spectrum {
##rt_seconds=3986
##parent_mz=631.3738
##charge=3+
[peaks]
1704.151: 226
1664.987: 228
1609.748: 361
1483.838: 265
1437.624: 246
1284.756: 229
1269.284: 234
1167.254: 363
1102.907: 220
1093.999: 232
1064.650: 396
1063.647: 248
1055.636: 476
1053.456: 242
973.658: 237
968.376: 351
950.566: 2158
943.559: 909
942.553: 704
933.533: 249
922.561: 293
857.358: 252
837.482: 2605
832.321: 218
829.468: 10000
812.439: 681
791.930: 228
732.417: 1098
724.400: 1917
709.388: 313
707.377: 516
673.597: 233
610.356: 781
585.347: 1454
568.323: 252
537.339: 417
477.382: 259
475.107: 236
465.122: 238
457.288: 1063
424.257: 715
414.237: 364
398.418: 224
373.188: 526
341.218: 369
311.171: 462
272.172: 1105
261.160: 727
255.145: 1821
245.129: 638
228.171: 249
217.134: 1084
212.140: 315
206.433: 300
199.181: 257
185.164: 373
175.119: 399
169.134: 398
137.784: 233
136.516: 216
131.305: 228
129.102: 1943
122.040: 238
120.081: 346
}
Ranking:
1. KVGEPVNLLIPFQGKPR (secure, 99%)
Mods: none
Formula: C88H146N24O22
Calculated monoisotopic mass: 1891.1044 Da
Explained intensity: 72%
Bonds covered: 12 of 16
Protein match: Myosin-binding protein C, cardiac-type (MYBPC3, Q14896)
Location: 986-1002
Species: Homo sapiens
Observed mass: 1891.100 Da
Order taken from the database: K1-V2, G3-E4, P5-V6, G14-K15
What each peak is: {"y7": 829.468, "b8": 837.482, "b9": 950.566, "b7": 724.400, "y2-NH3": 255.145, "y5": 585.347, "y2": 272.172, "y6": 732.417, "PF-CO internal": 217.134, "y4": 457.288, "b6": 610.356, "PVNL internal": 424.257, "y8": 942.553, "y7-NH3": 812.439, "PF internal": 245.129, "PFQ internal": 373.188, "b7-NH3": 707.377, "y9": 1055.636, "PVN internal": 311.171, "PVNLL internal": 537.339, "y1": 175.119, "NLL internal": 341.218, "b4": 414.237, "imm. F": 120.081, "y5-NH3": 568.323, "b2": 228.171, "b9-NH3": 933.533, "b10": 1063.647}

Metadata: Sample from Homo sapiens. Peptides were generated by digestion with trypsin. Fragment ions were generated by HCD.